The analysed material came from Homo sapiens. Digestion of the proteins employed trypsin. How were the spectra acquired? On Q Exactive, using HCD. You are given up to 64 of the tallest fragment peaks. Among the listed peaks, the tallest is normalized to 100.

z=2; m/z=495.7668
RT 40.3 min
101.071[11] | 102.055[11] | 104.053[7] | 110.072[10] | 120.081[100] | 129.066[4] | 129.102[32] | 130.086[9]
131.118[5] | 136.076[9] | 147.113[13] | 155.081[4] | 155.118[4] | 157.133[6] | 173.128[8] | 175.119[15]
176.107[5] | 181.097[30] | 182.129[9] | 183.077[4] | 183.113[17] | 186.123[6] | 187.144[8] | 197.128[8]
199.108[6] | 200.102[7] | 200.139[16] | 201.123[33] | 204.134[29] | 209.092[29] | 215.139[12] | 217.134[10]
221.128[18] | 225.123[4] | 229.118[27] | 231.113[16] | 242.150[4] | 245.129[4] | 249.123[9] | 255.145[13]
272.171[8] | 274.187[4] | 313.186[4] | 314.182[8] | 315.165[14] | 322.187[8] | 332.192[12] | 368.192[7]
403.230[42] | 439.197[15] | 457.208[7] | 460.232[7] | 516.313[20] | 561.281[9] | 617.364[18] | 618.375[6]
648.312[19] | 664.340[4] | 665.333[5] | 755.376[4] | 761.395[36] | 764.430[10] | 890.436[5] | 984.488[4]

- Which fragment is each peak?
  120.081,imm F
403.230,y4
129.102,y1-H2O
204.134,y2
209.092,b2-H2O
516.313,y5
617.364,y6
315.165,y3-NH3
147.113,y1
332.192,y3
101.071,imm Q
102.055,a1
764.430,y7
130.086,y1-NH3
314.182,y3-H2O
457.208,b4-H2O
199.108,a2
186.123,y2-H2O
313.186,int IAQ

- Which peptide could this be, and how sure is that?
  EPFTIAQGK
Reliability: confident, 99%
Alternatives: none found

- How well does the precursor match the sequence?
  With a calculated m/z of 495.7664, the error comes to +0.9 ppm.

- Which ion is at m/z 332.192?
  The ion observed at m/z 332.192 is y3. It represents the last 3 residues (QGK), charge 1+.

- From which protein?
  Protein DEK (DEK, P35659), residues 76 to 84.